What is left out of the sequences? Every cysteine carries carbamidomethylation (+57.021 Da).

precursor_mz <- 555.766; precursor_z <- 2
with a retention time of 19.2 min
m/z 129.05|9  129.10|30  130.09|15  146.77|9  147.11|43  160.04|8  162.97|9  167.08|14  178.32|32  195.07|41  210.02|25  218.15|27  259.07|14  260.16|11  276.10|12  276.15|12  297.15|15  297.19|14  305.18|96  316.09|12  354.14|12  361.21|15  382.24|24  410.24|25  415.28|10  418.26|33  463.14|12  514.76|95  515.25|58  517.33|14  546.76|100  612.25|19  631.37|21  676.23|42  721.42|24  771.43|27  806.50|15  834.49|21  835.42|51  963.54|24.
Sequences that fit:
1) QM(+15.99)GM(+15.99)NVISAK (confidence 99%)
Calculated mass: 1109.5209 Da
Share of listed intensity explained: 50%
Bond coverage: 7 of 9
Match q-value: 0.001
Measured neutral mass: 1109.517 Da
Residues the ladder does not order: Q1-M2, G3-M4
Annotated peaks: 147.11 [y1], 218.15 [y2], 305.18 [y3], 418.26 [y4], 517.33 [y5], 631.37 [y6], 835.42 [y8], 276.10 [b2], 129.10 [y1-H2O], 130.09 [y1-NH3], 771.43 [y8-CH4SO], 259.07 [b2-NH3], 316.09 [b3-NH3], 463.14 [b4-NH3], 676.23 [b6-NH3], 546.76 [precursor-H2O^2]

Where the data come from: Digestion enzyme: trypsin. Mass spectrometer: LTQ Orbitrap Elite. Fragmentation method: HCD.